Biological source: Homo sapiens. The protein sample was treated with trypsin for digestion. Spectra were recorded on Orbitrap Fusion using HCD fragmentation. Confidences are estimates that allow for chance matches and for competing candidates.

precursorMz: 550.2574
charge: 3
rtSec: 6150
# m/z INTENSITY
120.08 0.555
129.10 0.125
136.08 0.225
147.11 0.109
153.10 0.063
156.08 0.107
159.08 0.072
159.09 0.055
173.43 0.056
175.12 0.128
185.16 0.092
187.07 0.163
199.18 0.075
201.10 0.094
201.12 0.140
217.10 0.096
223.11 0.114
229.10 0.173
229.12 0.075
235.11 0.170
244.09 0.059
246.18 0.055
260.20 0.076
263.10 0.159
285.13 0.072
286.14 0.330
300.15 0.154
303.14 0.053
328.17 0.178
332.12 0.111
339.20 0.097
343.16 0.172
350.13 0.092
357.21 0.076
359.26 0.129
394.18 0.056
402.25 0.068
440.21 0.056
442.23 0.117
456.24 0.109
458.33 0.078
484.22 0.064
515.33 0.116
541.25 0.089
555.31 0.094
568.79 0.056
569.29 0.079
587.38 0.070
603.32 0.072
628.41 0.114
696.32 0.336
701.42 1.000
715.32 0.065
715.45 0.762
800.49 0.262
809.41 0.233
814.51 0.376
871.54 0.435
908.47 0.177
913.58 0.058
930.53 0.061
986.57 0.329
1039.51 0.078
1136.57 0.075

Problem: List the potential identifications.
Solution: FDSYPMVLGAQHFH (confidence 99%)

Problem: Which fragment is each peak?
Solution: 120.08: immonium F | 136.08: immonium Y | 156.08: y1 | 235.11: a2 | 263.10: b2 | 285.13: y2-H2O | 303.14: y2 | 328.17: internal PMV | 332.12: b3-H2O | 350.13: b3 | 394.18: internal GAQH | 440.21: y3 | 568.79: y10²⁺ | 569.29: y10²⁺ isotope | 696.32: y6 | 809.41: y7 | 908.47: y8 | 1039.51: y9 | 1136.57: y10

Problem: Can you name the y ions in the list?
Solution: y1, y2, y3, y6, y7, y8, y9 and y10.